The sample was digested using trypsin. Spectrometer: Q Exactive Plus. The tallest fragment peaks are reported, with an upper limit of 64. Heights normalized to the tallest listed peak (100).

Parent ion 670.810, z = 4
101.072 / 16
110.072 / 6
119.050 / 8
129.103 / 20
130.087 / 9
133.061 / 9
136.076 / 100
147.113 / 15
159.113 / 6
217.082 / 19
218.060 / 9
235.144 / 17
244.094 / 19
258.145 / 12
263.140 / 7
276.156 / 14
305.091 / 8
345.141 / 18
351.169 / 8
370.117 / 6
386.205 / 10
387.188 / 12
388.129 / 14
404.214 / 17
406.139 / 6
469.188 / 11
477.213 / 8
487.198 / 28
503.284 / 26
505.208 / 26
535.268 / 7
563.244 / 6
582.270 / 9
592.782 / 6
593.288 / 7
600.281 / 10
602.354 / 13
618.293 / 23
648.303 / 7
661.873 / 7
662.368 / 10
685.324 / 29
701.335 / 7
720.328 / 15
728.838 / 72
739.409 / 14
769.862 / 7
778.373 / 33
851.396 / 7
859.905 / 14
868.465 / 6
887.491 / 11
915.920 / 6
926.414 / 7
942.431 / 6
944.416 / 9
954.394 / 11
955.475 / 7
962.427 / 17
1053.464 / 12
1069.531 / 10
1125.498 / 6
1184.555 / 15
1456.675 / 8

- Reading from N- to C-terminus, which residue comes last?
  The residue is lysine (K).

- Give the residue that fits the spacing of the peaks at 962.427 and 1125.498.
  The residue mass of tyrosine (Y) is 163.063, which matches the gap of 163.071.

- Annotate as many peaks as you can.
  m/z 101.072: imm. Q
m/z 110.072: imm. H
m/z 129.103: y1-H2O
m/z 130.087: y1-NH3
m/z 136.076: imm. Y
m/z 147.113: y1
m/z 217.082: internal-TD
m/z 218.060: b2
m/z 235.144: internal-YV-CO
m/z 244.094: internal-DQ
m/z 258.145: y2-H2O
m/z 263.140: internal-YV
m/z 276.156: y2
m/z 305.091: b3
m/z 345.141: internal-TDQ
m/z 386.205: y3-H2O
m/z 387.188: y3-NH3
m/z 388.129: b4-H2O
m/z 404.214: y3
m/z 406.139: b4
m/z 477.213: a5
m/z 487.198: b5-H2O
m/z 503.284: y4
m/z 505.208: b5
m/z 535.268: y9++
m/z 592.782: y10++
m/z 593.288: y10++ M+1
m/z 600.281: b6-H2O
m/z 602.354: y5
m/z 618.293: b6
m/z 648.303: y11-NH3++
m/z 685.324: y12++
m/z 701.335: b7-H2O
m/z 720.328: y13-NH3++
m/z 728.838: y13++
m/z 739.409: y6
m/z 769.862: y14-NH3++
m/z 778.373: y14++
m/z 851.396: y15-NH3++
m/z 859.905: y15++
m/z 944.416: b9-H2O
m/z 962.427: b9
m/z 1069.531: y9
m/z 1125.498: b10
m/z 1184.555: y10
m/z 1456.675: y13

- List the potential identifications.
  C(cam)GSTVITDQYVSGQDNSEHVVQEK (confidence 0.99)

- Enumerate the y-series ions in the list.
  y1, y2, y3, y4, y5, y6, y9, y10, y12, y13, y14 and y15.

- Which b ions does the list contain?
  b2, b3, b4, b5, b6, b9 and b10.

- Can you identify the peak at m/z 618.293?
  That peak, m/z 618.293, is b6: the first 6 residues (CGSTVI), charge 1+.